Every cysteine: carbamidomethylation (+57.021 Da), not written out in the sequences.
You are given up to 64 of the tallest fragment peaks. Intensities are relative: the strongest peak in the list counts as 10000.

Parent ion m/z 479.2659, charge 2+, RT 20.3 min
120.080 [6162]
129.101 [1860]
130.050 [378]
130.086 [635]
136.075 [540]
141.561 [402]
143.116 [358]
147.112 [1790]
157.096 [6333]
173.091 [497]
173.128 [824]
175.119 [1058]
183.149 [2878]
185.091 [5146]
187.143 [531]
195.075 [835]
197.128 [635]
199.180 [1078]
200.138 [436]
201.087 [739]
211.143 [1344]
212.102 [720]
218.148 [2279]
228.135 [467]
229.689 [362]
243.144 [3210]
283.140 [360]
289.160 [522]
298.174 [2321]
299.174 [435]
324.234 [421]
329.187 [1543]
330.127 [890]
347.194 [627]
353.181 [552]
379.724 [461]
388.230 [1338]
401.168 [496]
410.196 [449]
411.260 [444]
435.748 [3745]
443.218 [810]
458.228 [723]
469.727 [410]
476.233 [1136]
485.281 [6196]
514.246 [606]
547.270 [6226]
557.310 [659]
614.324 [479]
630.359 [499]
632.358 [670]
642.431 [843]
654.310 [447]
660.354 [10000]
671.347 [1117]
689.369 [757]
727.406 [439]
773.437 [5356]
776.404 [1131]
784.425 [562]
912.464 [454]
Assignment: SPIIAEEAK
Conf.: near certain, 99%
Next best: -
Formula: C42H72N10O15; Precursor error: -0.6 ppm; Intensity explained: 58%; Backbone bonds with an ion: 8 of 8; Species: Caenorhabditis elegans; Measured neutral mass: 956.517 Da
Assignments: [(147.11, "y1+"), (218.15, "y2+"), (347.19, "y3+"), (476.23, "y4+"), (547.27, "y5+"), (660.35, "y6+"), (773.44, "y7+"), (435.75, "y8++"), (185.09, "b2+"), (298.17, "b3+"), (411.26, "b4+"), (129.10, "y1-H2O+"), (130.09, "y1-NH3+"), (200.14, "y2-H2O+"), (157.10, "a2+"), (173.09, "AE-CO internal"), (183.15, "PI-CO internal"), (201.09, "AE internal"), (211.14, "PI internal"), (330.13, "AEE internal"), (401.17, "AEEA internal")]

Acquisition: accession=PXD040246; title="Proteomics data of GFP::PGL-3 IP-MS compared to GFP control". Taxon: Caenorhabditis elegans. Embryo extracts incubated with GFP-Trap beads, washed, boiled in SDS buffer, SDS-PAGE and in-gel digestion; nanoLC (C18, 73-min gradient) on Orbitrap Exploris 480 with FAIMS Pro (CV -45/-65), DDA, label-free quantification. The sample: material: embryos; treatment: heat stress (26 °C); extract: GFP-Trap immunoprecipitation. Peptides were produced with trypsin as the protease. MS instrument: Orbitrap Exploris 480 | fragmentation: HCD.